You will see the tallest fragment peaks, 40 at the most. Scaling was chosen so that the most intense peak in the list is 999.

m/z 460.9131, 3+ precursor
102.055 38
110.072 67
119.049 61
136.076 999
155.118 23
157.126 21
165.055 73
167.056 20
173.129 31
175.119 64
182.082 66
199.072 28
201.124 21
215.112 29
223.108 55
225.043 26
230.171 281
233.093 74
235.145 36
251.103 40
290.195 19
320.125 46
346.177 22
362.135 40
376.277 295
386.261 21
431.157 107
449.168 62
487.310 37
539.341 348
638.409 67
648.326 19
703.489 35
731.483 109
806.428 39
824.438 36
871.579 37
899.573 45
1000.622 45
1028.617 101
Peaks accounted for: 102.055 a1, 136.076 imm Y, 173.129 int. SI-CO, 199.072 b2-H2O, 201.124 int. SI, 223.108 int. SY-CO, 230.171 cleaved tag, 233.093 int. SY-H2O, 251.103 int. SY, 362.135 b3-H2O, 376.277 y1, 449.168 b4-H2O, 539.341 y2, 638.409 y3
Call: ESYSIYVYK[+229.1629]
ID confidence: 65%
Alternative assignments: none in contention
Measured neutral mass: 1379.717 Da

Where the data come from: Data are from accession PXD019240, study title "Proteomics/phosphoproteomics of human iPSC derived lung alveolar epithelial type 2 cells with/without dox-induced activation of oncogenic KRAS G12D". The sample is from Homo sapiens. Sample conditions: strain: iPSC line with NKX2-1 GFP and SFTPC tdTomato reporters; material: iPSC-derived alveolar epithelial type 2 cells; genotype: doxycycline-inducible KRAS G12D in AAVS1; extract: whole proteome; tmt mix: doxycycline vs vehicle. The proteins had been digested by trypsin. Mass spectrometer: Q Exactive HF-X. These are deconvoluted peaks, so an ion of higher charge, the precursor included, can appear at its 1+ m/z.